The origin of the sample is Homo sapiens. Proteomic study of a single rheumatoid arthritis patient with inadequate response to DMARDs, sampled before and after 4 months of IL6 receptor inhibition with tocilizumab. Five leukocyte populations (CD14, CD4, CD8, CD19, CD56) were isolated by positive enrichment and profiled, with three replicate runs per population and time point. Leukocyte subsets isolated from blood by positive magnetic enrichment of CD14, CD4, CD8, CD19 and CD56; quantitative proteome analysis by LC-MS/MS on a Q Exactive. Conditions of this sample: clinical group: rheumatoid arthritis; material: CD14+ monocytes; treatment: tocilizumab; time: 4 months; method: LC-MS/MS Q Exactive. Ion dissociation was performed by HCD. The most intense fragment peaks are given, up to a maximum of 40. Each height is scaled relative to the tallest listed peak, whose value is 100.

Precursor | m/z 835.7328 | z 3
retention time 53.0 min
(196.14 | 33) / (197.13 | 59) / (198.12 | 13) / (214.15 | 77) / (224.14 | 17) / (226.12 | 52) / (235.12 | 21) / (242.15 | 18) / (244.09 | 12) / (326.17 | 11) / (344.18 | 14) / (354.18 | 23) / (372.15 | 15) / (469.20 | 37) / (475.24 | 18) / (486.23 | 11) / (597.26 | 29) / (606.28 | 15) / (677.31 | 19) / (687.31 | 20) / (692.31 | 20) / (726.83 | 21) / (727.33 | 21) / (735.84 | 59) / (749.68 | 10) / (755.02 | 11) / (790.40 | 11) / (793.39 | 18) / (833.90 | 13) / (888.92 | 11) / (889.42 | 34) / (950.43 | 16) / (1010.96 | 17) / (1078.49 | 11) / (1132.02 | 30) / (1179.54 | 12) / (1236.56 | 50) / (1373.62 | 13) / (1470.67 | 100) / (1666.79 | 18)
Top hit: QLPQQDQPVPHGTQC[Carbamidomethyl]LAMGWGR at M+1 (90%)
Formula: C107H166N34O32S2; Explained intensity: 88%; Backbone bonds with an ion: 12 of 21; Protein match: Myeloblastin (PRTN3, P24158); Position in protein: 138-159; Organism: Homo sapiens
Peak labels: 475.24 (y4); 606.28 (y5); 677.31 (y6); 790.40 (y7); 950.43 (y8); 1078.49 (y9); 1179.54 (y10); 1236.56 (y11); 1373.62 (y12); 687.31 (y12^2+); 1470.67 (y13); 735.84 (y13^2+); 1666.79 (y15); 833.90 (y15^2+); 1132.02 (y20^2+); 755.02 (y20^3+); 242.15 (b2); 726.83 (y13-18^2+); 727.33 (y13-17^2+); 888.92 (y16-18^2+); 889.42 (y16-17^2+); 1010.96 (y18-17^2+); 224.14 (b2-18); 214.15 (a2); 197.13 (internal PV); 198.12 (internal PQ-28); 226.12 (internal PQ); 235.12 (internal PH); 244.09 (internal QD); 354.18 (internal PQQ); 372.15 (internal QQD); 469.20 (internal PQQD); 597.26 (internal PQQDQ)